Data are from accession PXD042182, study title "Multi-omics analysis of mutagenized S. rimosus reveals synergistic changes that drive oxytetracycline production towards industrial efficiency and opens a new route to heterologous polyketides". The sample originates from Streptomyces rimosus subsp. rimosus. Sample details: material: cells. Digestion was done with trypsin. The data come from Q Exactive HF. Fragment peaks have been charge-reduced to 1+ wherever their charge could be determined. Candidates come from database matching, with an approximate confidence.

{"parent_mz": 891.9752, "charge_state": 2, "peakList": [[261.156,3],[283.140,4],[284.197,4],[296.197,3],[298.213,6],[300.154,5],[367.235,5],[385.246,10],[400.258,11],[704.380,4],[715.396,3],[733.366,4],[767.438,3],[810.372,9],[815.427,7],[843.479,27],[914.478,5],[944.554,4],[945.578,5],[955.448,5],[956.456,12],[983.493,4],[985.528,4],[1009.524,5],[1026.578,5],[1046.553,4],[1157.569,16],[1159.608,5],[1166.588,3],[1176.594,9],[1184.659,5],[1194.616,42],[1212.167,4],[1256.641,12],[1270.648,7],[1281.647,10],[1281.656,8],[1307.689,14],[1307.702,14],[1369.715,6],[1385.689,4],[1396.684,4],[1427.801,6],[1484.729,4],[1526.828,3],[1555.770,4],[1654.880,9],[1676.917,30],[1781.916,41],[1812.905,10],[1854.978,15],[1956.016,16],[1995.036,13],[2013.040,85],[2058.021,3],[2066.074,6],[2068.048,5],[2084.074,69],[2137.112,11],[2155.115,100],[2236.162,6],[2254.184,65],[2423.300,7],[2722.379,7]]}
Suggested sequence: IIAVDDEGLDLEVPGVK at M+1 - 0.60
Peaks accounted for: {"400.258": "y4", "1270.648": "y12", "298.213": "b3", "1026.578": "y10", "1385.689": "y13", "1555.770": "y15", "1484.729": "y14"}